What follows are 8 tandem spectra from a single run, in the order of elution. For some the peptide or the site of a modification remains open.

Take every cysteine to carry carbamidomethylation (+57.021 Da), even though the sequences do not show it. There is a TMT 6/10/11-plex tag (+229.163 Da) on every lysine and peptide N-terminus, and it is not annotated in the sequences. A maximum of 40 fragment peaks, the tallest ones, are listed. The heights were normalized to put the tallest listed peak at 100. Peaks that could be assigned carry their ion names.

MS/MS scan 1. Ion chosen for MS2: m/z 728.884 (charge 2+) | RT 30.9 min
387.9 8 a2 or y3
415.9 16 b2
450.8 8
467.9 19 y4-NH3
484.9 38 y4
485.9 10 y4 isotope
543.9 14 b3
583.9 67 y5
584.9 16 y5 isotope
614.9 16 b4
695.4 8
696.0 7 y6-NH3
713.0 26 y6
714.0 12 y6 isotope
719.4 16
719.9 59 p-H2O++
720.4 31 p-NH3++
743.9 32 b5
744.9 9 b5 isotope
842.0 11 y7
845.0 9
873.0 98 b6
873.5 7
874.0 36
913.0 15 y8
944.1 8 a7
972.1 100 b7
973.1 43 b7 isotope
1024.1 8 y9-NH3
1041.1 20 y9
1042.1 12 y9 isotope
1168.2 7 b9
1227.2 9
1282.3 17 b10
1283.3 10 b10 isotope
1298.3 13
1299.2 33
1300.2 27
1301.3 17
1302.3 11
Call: GEQAEEVPVNR
Posterior probability: 99%
Elemental formula: C58[13C]4H102N17[15N]O22
Calculated monoisotopic mass: 1455.7521 Da

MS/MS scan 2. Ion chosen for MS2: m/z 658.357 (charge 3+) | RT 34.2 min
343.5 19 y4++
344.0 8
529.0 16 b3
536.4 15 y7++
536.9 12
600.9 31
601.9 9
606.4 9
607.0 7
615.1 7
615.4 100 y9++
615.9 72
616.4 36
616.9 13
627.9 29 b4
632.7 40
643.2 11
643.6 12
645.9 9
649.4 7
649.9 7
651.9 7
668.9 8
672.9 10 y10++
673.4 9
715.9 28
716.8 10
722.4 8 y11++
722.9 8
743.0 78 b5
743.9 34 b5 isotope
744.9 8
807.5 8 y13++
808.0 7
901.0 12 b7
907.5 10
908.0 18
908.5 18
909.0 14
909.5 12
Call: EAVVDGTPCEPGKR
Posterior probability: 90%
Elemental formula: C78[13C]8H143N21[15N]2O27S
Calculated monoisotopic mass: 1972.0454 Da

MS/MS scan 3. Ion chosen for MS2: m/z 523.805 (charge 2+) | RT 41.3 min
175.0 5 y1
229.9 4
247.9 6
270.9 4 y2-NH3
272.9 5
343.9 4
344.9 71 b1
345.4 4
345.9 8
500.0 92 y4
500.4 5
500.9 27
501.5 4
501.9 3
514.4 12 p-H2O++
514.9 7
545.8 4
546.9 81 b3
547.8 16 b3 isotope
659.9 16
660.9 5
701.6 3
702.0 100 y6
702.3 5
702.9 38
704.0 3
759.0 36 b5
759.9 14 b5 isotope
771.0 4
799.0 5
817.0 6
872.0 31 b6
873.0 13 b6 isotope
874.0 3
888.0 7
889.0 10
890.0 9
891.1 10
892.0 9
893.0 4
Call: DSDVLIR
Posterior probability: 75%

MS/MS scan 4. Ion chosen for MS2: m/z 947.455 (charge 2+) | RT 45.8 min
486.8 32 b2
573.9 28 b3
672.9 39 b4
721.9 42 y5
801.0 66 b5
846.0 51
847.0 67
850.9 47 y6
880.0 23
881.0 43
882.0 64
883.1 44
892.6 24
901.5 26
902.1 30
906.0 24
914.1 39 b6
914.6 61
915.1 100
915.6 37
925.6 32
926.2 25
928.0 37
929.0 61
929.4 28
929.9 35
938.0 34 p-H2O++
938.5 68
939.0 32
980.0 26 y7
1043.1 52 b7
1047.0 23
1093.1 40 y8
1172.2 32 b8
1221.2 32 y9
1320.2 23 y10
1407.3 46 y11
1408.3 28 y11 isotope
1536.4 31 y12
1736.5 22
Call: QESVQLEENCLCR
Posterior probability: 99%
Elemental formula: C73[13C]4H129N22[15N]O28S2
Calculated monoisotopic mass: 1892.8923 Da

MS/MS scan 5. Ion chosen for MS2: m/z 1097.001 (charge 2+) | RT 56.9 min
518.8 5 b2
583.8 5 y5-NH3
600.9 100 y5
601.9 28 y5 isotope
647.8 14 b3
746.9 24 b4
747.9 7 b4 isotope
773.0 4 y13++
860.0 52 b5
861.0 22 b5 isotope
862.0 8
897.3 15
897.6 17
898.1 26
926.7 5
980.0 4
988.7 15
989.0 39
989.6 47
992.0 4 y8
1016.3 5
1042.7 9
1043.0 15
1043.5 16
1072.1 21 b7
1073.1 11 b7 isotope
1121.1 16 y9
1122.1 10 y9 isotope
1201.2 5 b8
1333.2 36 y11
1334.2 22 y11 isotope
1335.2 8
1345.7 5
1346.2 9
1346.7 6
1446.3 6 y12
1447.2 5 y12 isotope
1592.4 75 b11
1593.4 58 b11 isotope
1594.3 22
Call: CEEVIPDEEFDPQNSR
Posterior probability: 90%
Elemental formula: C89[13C]4H142N23[15N]O35S
Calculated monoisotopic mass: 2191.9895 Da

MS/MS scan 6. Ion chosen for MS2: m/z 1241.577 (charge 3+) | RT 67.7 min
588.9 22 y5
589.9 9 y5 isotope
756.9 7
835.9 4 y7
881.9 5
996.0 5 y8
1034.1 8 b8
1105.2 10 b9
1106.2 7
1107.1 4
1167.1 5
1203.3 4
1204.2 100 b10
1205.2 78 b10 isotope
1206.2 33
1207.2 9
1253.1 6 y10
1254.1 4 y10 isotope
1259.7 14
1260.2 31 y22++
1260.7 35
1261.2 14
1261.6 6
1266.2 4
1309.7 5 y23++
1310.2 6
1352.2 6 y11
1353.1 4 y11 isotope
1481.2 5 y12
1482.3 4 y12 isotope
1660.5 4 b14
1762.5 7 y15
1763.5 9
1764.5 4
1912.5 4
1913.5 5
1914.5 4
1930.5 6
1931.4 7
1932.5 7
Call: VSGISM(ox)DVAVPEETGQDPALEVEQCSCPPGYR
Posterior probability: 90%
Elemental formula: C153[13C]4H249N40[15N]O57S3
Calculated monoisotopic mass: 3721.7113 Da

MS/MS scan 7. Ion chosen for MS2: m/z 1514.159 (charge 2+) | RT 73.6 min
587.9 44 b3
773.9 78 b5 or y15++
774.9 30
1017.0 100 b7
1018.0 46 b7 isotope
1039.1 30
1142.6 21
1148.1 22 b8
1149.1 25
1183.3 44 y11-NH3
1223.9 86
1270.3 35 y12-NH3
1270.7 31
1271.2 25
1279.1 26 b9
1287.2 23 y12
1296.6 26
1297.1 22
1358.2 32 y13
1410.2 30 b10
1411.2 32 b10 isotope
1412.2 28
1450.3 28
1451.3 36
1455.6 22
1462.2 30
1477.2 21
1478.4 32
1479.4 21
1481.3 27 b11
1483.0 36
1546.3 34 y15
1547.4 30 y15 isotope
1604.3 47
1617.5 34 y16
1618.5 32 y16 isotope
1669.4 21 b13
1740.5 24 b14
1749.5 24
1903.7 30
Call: QDDADQDMMMAGMASQAAQEAEINAR
Posterior probability: 90%
Elemental formula: C116[13C]4H196N35[15N]O47S4
Calculated monoisotopic mass: 3026.3041 Da

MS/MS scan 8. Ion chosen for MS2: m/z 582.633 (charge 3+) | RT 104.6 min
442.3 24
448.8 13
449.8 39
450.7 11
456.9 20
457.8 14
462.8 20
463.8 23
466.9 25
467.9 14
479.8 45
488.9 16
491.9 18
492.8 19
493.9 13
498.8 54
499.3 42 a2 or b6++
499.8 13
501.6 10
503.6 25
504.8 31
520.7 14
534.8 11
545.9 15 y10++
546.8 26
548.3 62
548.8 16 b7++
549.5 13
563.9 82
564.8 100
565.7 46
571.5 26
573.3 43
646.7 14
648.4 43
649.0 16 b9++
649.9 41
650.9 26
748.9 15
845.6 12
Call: HCEVELVAEGAFR
Posterior probability: 85%
Elemental formula: C73[13C]4H121N20[15N]O23S
Calculated monoisotopic mass: 1744.8769 Da

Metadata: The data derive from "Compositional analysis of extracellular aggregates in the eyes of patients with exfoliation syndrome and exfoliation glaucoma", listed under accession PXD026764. The sample material stems from Homo sapiens. Recorded for this sample: material: lens capsule; fraction: 17% acetonitrile elution step. Peptides were produced with trypsin as the protease. Instrument = Orbitrap Fusion; fragmentation = CID. Fragment m/z values are accurate only to about 0.5.